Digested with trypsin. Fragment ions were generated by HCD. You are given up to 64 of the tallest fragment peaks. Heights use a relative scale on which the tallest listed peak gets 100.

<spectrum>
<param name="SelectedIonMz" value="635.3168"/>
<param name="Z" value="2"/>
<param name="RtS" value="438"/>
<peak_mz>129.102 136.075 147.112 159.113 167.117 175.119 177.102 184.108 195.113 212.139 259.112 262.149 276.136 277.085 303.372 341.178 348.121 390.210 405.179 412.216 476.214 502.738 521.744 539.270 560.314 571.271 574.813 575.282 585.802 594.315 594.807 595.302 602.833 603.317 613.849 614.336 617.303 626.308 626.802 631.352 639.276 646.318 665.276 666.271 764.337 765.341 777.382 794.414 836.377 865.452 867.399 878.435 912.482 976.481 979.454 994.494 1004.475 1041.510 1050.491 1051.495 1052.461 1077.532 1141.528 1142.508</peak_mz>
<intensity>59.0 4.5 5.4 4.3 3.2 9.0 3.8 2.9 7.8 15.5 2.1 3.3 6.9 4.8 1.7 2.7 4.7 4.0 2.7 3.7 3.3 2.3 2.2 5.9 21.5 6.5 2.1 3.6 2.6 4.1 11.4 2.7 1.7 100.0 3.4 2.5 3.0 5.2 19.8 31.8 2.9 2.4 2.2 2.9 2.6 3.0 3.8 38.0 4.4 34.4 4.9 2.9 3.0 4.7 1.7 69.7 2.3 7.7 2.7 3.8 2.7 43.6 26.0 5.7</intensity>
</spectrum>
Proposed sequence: KM[+15.9949]EAYAGLQSR
How sure: confident, 99%
PTMs: oxidation on M2
Theoretical neutral mass: 1268.6183 Da
Error: +0.6 ppm
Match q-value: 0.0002
Measured neutral mass: 1268.619 Da
Order not shown by the fragments: G7-L8
Fragment annotation: parent-64^2 (603.32); y9 (994.49); y10-64 (1077.53); y7 (794.41); y8 (865.45); y6 (631.35); y10 (1141.53); y5 (560.31); parent-17^2 (626.80); b2-64 (212.14); y1 (175.12); b2 (276.14); y10^2 (571.27); y10-64^2 (539.27); parent-18^2 (626.31); int. M[+15.9949]E (277.09); int. M[+15.9949]EA (348.12); y9-18 (976.48); imm(Y) (136.08); y3 (390.21); y7-17 (777.38); b4-64 (412.22); b5-64 (575.28); b4 (476.21); y2 (262.15); b5 (639.28); b3 (405.18); b6-64 (646.32); b2-17 (259.11)